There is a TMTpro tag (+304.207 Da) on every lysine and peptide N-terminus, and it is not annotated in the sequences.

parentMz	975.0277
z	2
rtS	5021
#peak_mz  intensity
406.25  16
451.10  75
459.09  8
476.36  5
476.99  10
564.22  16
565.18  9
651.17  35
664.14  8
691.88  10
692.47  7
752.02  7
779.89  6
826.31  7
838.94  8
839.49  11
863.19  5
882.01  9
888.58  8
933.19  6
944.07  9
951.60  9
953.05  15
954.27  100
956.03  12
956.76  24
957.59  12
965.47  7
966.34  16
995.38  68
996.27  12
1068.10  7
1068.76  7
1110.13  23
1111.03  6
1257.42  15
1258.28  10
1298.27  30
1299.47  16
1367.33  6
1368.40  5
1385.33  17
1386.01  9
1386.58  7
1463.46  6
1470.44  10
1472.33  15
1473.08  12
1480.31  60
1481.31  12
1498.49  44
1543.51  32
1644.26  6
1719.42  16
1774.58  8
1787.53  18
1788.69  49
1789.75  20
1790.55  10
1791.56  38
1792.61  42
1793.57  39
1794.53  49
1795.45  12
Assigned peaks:
y1 +K	451.10
y3 +SI	651.17
y6 +NTE	995.38
y7 +D	1110.13
y8 +F	1257.42
y10 +SQ	1472.33
y11 +A	1543.51
b1 +T	406.25
b2 +A	476.99
b5 +SQF	839.49
b6 +D	954.27
b7 +N	1068.10
b9 +TE	1298.27
b11 +SI	1498.49
y5-H2O	863.19
b2-H2O	459.09
a4	664.14
a11	1470.44
y2 or b3	564.22
b10 or y9	1385.33
y6 isotope	996.27
y7 isotope	1111.03
y8 isotope	1258.28
Match: TASQFDNTESIK, probability 99%
Modifications: only the fixed ones | Formula: C72[13C]14H139N17[15N]4O29 | Cleavages seen: 8 of 11 | Neutral mass: 1948.041 Da | Order not shown by the fragments: S3-Q4, T8-E9, S10-I11

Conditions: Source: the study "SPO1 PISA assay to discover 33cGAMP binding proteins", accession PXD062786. Source organism: Bacillus phage SPO1. Conditions of this sample: material: phage-infected cell lysate; extract: soluble protein after heat treatment (PISA); multiplexed conditions: buffer control, 3′3′-cGAMP 200 µM, 3′3′-cGG 200 µM; heat gradient 48–58 °C. Proteins were digested with trypsin. Recorded with CID fragmentation (instrument: Orbitrap Eclipse). MS2 resolution: low (0.5 m/z tolerance).